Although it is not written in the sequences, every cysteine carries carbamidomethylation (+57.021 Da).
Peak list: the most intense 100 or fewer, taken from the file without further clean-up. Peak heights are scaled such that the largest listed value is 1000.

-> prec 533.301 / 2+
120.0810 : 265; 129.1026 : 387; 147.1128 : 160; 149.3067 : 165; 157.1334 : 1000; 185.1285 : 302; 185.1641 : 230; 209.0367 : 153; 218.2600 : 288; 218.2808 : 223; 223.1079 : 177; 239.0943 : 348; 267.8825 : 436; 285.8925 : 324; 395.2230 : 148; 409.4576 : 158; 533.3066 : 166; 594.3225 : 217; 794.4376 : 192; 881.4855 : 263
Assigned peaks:
y1: 147.11
y3: 395.22
y5: 594.32
y7: 794.44
b2: 185.13
y1-H2O: 129.10
a2: 157.13
F immonium: 120.08
Best candidate: ALSSLAQTFK - near certain, 99%
PTMs: none
Elemental formula: C48H80N12O15
Backbone bonds with an ion: 5 of 9
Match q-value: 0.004
From protein: ATP synthase subunit 5, mitochondrial (ATP5, A0A229YE89)
Location: 71-80
Organism: Aspergillus fumigatus
Neutral mass: 1064.587 Da

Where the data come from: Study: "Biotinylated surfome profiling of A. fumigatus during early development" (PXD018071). Species: Aspergillus fumigatus CEA10. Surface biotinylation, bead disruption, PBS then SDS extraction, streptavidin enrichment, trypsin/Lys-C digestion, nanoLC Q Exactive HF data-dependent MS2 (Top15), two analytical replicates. Digestion of the proteins employed trypsin. The instrument was Q Exactive HF.